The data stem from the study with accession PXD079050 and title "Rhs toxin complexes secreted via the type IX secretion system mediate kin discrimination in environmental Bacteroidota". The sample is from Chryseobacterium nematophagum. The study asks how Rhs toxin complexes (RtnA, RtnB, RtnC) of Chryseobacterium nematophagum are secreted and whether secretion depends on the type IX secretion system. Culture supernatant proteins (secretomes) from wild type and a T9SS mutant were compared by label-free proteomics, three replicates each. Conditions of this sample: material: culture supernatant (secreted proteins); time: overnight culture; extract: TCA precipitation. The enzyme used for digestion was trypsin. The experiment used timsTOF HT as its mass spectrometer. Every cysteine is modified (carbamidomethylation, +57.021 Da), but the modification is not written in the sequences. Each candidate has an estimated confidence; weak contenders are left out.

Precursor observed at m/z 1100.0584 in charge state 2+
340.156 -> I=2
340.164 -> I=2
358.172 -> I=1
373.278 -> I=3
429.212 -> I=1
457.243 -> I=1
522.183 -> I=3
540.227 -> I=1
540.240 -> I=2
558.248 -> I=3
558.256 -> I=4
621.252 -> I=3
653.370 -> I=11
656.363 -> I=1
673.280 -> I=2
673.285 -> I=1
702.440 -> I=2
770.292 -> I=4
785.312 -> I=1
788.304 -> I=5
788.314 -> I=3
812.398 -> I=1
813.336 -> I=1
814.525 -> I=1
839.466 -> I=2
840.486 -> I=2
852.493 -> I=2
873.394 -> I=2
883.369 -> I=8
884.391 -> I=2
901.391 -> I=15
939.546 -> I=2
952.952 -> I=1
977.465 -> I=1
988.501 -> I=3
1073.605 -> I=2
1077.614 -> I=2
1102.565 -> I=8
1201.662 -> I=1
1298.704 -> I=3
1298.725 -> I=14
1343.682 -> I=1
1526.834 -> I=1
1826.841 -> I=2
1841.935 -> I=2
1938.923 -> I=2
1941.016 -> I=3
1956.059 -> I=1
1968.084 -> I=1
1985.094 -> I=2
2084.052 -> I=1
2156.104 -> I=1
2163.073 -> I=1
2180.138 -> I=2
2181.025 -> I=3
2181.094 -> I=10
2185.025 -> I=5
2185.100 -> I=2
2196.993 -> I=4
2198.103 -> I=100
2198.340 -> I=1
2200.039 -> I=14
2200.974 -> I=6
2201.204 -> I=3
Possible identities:
* NGSVAEDDLPQEELTN[Deamidated]IILK - 90%
Modified residues: deamidation on N16
Chemical formula: C94H155N23O37
Calculated monoisotopic mass: 2198.0954 Da
Error: +3.1 ppm
Matched intensity: 25%
Cleavages seen: 11 of 19
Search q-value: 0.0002
Source protein: Uncharacterized protein (D1632_06175, A0A3M7LB10)
Identified fragments: y3 373.28, y6 702.44, y9 1073.61, y10 1201.66, y11 1298.73, y13 1526.83, y16 1841.94, y17 1941.02, b4 358.17, b5 429.21, b6 558.25, b7 673.28, b8 788.30, b9 901.39, b17 1826.84, b4-H2O 340.16, b6-H2O 540.24, b8-H2O 770.29, b9-H2O 883.37, a9 873.39